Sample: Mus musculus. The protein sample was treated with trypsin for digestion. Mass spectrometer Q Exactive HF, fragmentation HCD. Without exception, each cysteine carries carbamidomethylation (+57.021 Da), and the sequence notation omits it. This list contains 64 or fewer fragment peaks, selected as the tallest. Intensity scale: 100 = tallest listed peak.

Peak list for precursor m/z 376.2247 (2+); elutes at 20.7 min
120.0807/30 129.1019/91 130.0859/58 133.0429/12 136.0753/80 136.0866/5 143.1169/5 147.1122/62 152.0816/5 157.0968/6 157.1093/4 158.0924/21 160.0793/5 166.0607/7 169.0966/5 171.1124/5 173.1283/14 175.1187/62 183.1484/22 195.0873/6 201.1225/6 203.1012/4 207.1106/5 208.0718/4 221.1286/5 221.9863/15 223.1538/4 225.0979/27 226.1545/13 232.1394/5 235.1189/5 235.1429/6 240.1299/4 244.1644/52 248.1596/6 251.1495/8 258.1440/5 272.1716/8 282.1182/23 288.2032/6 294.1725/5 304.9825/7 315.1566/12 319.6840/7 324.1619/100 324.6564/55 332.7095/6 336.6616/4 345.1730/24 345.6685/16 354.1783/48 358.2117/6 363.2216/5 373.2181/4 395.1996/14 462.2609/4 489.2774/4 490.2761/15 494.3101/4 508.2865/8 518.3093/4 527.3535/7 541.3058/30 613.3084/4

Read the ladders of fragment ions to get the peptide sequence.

Precursor: m/z 376.2247; charge: 2+; neutral mass: 750.435 Da.

Starting from water plus a proton (19.018), the y series reads from the C-terminus:
y1 147.1122: +128.0944 = K
y2 244.1644: +97.0522 = P
y? 527.3535: +283.1891 = a stretch that the mass alone does not identify
Step from the final y ion to the whole peptide (MH+): 224.09 = a gap, perhaps H + S

b ladder as read from the N-terminus, with a proton (1.007) as the base:
b2 225.0979: +224.0906 = a gap, perhaps H + S
b3 282.1182: +57.0203 = G
b4 395.1996: +113.0814 = L/I
b5 508.2865: +113.0869 = L/I
Between the last b ion and the whole peptide (MH+ - H2O): 225.15 = a gap, perhaps K + P

Partial sequence: [gap 224.0906]GLLPK. Each L may be isoleucine.

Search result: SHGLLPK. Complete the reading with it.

SH weighs 224.091, for the gap of 224.0906.
Calculated mass 750.439 Da; observed 750.435 Da.

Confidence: 99%
Peak identities: y1-18 at 129.1019, y1-17 at 130.0859, y1 at 147.1122, b2 at 225.0979, y2-18 at 226.1545, y2 at 244.1644, b3 at 282.1182, y6^2+ at 332.7095, b4 at 395.1996, b5-18 at 490.2761, b5 at 508.2865, y5 at 527.3535